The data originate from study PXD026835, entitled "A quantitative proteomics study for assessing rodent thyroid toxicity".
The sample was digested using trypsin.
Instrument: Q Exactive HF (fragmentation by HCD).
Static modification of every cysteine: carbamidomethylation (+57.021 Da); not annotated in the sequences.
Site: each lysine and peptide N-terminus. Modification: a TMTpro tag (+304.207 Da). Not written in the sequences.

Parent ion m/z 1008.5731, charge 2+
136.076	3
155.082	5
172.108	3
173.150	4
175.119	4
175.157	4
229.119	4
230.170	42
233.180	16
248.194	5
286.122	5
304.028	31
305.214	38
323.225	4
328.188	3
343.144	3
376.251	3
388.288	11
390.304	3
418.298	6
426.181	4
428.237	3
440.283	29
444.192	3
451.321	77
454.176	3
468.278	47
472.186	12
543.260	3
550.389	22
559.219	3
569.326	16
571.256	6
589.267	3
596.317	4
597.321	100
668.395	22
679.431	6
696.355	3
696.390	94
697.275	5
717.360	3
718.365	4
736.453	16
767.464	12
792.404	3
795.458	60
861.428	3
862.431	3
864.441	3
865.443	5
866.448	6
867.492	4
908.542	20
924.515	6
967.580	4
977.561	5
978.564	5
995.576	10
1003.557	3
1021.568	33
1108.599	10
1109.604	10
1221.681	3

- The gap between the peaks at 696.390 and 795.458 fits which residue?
  The difference is 99.068, which corresponds to valine (V), residue mass 99.068.

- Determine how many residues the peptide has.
  It has 13 residues.

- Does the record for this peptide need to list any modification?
  No.

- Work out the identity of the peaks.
  451.321  y1 +K
550.389  y2 +V
679.431  y3 +E
736.453  y4 +G
867.492  y5 +M
924.515  y6 +G
1021.568  y7 +P
1108.599  y8 +S
1221.681  y9 +L
468.278  b1 +Y
597.321  b2 +E
696.390  b3 +V
795.458  b4 +V
908.542  b5 +L
995.576  b6 +S
1003.557  y7-H2O
977.561  b6-H2O
440.283  a1
569.326  a2
668.395  a3
767.464  a4
967.580  a6
155.082  internal-PG
229.119  internal-EV
286.122  internal-PGM
328.188  internal-EVV
343.144  internal-PGMG
472.186  internal-PGMGE
571.256  internal-PGMGEV
136.076  imm Y
305.214  tag ion
978.564  b6-H2O 13C
1109.604  y8 13C

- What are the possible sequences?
  1. YEVVLSPGMGEVK | firm, 99%

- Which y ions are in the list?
  y1, y2, y3, y4, y5, y6, y7, y8 and y9.

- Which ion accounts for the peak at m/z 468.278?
  Assignment for m/z 468.278: b1, i.e. the first residue (Y), charge 1+.